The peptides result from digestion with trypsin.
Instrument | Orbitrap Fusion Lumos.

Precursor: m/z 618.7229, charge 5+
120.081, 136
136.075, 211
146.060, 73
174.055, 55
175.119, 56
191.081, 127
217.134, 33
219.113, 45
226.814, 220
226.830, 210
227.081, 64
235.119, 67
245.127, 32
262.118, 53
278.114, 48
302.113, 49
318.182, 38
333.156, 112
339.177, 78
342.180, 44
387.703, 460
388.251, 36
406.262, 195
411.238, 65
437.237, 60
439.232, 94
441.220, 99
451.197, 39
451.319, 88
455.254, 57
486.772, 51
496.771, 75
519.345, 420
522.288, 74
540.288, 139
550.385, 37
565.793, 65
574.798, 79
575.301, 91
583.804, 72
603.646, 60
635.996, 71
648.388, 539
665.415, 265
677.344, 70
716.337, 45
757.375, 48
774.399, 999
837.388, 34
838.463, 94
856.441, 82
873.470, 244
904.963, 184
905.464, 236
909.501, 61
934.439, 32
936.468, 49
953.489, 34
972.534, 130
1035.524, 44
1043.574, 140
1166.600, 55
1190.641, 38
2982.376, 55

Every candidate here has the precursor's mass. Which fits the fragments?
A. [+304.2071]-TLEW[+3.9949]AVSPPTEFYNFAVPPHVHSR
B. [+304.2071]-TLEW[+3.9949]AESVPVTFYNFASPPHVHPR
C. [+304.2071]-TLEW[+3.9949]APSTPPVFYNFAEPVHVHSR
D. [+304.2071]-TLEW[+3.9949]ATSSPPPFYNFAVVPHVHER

Answer: D, [+304.2071]-TLEW[+3.9949]ATSSPPPFYNFAVVPHVHER. Matched b and y ions stand at 6 for A, 6 for B, 6 for C and 24 for D.

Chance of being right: 90%
Identified fragments:
* 120.081 = imm. F
* 136.075 = imm. Y
* 175.119 = y1
* 217.134 = internal-PF-CO
* 219.113 = internal-FA
* 235.119 = internal-PH
* 245.127 = internal-PF
* 262.118 = internal-W[+3.9949]A
* 278.114 = internal-YN
* 318.182 = internal-FAV
* 333.156 = internal-NFA
* 339.177 = y5^2+
* 342.180 = internal-PPF
* 387.703 = y6^2+
* 406.262 = b1
* 437.237 = y7^2+
* 439.232 = internal-PPPF
* 441.220 = y3
* 486.772 = y8^2+
* 519.345 = b2
* 522.288 = y9^2+
* 540.288 = y4
* 603.646 = y15^3+
* 635.996 = y16^3+
* 648.388 = b3
* 677.344 = y5
* 716.337 = internal-PPPFYN
* 757.375 = y6-NH3
* 774.399 = y6
* 838.463 = b4
* 856.441 = y14^2+
* 873.470 = y7
* 904.963 = y15^2+
* 905.464 = y15^2+ M+1
* 909.501 = b5
* 953.489 = y16^2+
* 972.534 = y8
* 1043.574 = y9
* 1166.600 = b8-H2O
* 1190.641 = y10